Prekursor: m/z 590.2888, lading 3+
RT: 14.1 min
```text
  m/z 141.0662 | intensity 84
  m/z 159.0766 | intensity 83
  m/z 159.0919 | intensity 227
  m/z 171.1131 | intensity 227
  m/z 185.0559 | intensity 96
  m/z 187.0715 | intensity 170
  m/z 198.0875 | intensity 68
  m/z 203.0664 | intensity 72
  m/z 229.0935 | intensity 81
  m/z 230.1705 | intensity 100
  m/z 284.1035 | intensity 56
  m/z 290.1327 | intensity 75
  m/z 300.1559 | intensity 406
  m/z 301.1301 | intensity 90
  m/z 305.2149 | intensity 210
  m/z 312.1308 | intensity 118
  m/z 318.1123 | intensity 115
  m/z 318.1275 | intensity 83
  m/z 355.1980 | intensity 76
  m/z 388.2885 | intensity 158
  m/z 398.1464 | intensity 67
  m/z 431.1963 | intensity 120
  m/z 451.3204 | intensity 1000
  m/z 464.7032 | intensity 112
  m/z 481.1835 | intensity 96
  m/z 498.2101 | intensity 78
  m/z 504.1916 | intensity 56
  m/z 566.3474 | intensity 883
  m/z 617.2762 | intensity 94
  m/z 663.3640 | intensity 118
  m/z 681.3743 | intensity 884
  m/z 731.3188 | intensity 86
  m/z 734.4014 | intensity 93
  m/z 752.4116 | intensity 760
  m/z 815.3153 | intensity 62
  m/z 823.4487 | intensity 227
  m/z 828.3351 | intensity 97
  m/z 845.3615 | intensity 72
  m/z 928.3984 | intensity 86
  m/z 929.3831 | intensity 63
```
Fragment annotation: y(1) +K(+304.21) = 451.3204; y(2) +D = 566.3474; y(3) +D = 681.3743; y(4) +A = 752.4116; y(5) +A = 823.4487; b(2) +LG = 171.1131; b(3) +E = 300.1559; b(4) +M = 431.1963; b(5) +W = 617.2762; b(6) +N = 731.3188; b(7) +N = 845.3615; y(3)-H2O = 663.3640; y(4)-H2O = 734.4014; b(7)-NH3 = 828.3351; b(8)-H2O = 928.3984; b(8)-NH3 = 929.3831; int GE-CO = 159.0766; int GE = 187.0715; int NN = 229.0935; int MW-CO = 290.1327; int WN = 301.1301; int GEM = 318.1123; int MW = 318.1275; int GEMW = 504.1916; imm. W = 159.0919; intact tag = 305.2149
Top hit: LGEMWNNTAADDK(+304.21)
P(correct): 0.99
PTMs: a TMTpro tag on K13; Chemical formula: C69[13C]7H118N18[15N]2O26S; Precursor mass error: +1.3 ppm; Matched intensity: 84%; Bonds covered: 11 of 12; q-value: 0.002; Neutral mass: 1767.845 Da; Order taken from the database: L1-G2

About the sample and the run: Material from Mus musculus was analysed. The study develops a luminescence-based high-throughput assay for GLUT4 translocation and identifies a small-molecule insulin sensitizer that acts through Unc119 proteins, independently of PPAR. Proteomics samples were TMTpro 16-plex labelled, pooled and fractionated, so each run holds a mix of conditions. Cleavage enzyme: trypsin. The instrument was Orbitrap Eclipse, and the fragmentation method was HCD.